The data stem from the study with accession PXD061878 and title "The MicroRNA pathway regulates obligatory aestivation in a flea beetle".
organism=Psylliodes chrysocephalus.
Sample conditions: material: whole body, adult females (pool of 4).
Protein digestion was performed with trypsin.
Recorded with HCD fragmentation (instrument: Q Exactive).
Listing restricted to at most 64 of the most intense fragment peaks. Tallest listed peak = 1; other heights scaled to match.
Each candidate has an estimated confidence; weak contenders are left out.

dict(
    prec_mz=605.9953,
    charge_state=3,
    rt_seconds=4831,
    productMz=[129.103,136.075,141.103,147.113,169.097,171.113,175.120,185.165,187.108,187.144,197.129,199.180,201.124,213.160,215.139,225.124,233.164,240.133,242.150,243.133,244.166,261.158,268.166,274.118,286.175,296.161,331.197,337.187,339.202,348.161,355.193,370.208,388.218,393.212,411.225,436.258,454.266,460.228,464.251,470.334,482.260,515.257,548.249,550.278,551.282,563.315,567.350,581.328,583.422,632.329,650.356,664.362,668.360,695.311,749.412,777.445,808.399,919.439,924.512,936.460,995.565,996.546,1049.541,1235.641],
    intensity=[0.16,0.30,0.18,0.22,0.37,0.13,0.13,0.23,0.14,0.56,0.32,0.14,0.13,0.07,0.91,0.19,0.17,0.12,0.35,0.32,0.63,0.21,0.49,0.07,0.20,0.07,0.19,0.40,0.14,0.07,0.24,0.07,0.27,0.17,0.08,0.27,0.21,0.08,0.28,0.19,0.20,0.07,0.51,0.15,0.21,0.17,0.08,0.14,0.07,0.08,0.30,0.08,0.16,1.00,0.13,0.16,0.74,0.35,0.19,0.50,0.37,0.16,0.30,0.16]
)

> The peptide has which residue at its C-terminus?
Lysine [K].

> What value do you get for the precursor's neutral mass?
1814.964 Da, calculated as (m/z − 1.00728) × 3.

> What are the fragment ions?
* 147.113 = y(1)+
* 244.166 = y(2)+
* 331.197 = y(3)+
* 388.218 = y(4)+
* 548.249 = y(5)+
* 695.311 = y(6)+
* 348.161 = y(6)++
* 808.399 = y(7)+
* 936.460 = y(8)+
* 1049.541 = y(9)+
* 1235.641 = y(11)+
* 243.133 = b(2)+
* 411.225 = b(4)+
* 482.260 = b(5)+
* 581.328 = b(6)+
* 668.360 = b(7)+
* 129.103 = y(1)-H2O+
* 370.208 = y(4)-H2O+
* 919.439 = y(8)-NH3+
* 225.124 = b(2)-H2O+
* 296.161 = b(3)-H2O+
* 393.212 = b(4)-H2O+
* 464.251 = b(5)-H2O+
* 563.315 = b(6)-H2O+
* 650.356 = b(7)-H2O+
* 749.412 = b(8)-H2O+
* 215.139 = a(2)+
* 286.175 = a(3)+
* 454.266 = a(5)+
* 141.103 = internal AP-CO
* 169.097 = internal AP
* 171.113 = internal AV
* 185.165 = internal VL-CO
* 187.108 = internal VS
* 213.160 = internal VL
* 233.164 = internal LF-CO
* 240.133 = internal APA
* 242.150 = internal LQ
* 261.158 = internal LF
* 268.166 = internal PAV
* 339.202 = internal APAV
* 567.350 = internal PAVSVL

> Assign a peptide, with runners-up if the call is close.
ELAPAVSVLQLFC(cam)GSPK
Confidence: 0.99

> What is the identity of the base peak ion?
The signal at m/z 695.311 corresponds to y(6)+, namely the last 6 residues (FCGSPK), charge 1+.

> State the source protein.
Coatomer subunit gamma (PSYICH_LOCUS15667, A0A9P0DBH8), residues 284 to 300.